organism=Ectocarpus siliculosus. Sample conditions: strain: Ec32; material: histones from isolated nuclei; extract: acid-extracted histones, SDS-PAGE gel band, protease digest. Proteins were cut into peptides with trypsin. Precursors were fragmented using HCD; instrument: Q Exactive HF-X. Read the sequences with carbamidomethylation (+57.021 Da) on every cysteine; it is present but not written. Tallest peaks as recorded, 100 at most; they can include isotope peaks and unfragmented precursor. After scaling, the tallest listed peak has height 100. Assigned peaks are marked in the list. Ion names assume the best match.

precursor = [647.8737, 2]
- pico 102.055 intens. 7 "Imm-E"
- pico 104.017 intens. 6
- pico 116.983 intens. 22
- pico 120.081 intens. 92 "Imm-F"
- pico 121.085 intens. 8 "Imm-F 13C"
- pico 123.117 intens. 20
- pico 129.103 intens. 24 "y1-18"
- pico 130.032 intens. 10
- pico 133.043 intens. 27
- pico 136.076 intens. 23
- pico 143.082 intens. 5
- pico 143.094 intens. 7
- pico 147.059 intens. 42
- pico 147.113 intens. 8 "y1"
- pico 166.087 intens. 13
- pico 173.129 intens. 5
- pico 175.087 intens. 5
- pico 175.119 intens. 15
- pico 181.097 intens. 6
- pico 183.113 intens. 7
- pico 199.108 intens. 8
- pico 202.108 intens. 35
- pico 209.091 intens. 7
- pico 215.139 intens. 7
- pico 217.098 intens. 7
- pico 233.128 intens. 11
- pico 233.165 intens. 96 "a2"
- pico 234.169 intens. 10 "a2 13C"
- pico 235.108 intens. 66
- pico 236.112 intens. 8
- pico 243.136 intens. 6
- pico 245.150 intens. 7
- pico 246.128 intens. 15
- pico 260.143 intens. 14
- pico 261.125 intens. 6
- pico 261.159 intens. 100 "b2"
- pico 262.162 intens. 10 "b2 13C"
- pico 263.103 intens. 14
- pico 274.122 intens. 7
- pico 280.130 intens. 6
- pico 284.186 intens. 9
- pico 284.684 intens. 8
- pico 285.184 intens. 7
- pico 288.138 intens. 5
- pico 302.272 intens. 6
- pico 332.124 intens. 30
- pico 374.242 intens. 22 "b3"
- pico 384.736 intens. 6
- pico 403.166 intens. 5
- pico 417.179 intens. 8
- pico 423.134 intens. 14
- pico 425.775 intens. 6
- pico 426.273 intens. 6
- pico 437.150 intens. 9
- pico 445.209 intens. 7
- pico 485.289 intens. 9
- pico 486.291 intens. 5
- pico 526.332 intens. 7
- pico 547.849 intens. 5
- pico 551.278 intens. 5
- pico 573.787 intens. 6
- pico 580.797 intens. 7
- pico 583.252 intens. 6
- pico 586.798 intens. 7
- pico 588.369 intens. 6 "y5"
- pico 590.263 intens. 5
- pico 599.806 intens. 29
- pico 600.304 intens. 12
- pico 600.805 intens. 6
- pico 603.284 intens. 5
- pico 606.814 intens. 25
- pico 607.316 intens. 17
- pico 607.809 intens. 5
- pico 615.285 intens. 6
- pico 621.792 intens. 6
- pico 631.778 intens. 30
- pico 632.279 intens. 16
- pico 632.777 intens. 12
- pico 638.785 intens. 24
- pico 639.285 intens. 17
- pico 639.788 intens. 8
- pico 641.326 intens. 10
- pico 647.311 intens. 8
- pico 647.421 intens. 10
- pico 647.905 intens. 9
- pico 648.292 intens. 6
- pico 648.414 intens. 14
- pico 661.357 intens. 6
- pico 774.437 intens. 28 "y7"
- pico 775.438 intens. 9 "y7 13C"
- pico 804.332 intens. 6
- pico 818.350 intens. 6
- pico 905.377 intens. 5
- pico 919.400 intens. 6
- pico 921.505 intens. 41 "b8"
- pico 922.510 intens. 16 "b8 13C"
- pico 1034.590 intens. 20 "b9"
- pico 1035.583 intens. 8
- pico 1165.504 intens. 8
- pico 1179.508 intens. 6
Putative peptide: LFIFGETLLNK
How sure: confident, 99%
Theoretical neutral mass: 1293.7333 Da
Error: -0.3 ppm
Matched intensity: 34%
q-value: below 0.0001
Order taken from the database: L1-F2, G5-E6, T7-L8